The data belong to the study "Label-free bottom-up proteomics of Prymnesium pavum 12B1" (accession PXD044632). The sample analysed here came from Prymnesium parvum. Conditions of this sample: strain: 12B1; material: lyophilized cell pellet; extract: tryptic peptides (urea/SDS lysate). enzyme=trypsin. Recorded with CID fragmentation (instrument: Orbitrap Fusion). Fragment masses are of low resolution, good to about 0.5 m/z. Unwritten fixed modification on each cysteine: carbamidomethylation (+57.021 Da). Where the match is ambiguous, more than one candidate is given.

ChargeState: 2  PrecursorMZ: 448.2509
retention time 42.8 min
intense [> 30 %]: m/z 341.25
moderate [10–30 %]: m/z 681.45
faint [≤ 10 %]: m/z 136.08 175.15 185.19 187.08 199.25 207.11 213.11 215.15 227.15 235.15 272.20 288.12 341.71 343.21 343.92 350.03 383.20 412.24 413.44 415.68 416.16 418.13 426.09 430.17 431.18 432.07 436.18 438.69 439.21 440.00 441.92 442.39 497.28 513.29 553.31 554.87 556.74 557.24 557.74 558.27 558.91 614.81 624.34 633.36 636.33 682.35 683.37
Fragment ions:
187.08  a2
215.15  b2
272.20  y2
341.25  y7++
343.21  y3
513.29  y5
553.31  b6
681.45  y7
682.35  y7 iso1
Peptide: DVPAGIAPR
Certainty: 0.99
Monoisotopic mass: 894.4923 Da
Mass error: -5.7 ppm
Bond coverage: 4 of 8
Protein: Cytochrome c domain-containing protein (AB1Y20_002227, A0AB34J8C5)
Residues: 181-189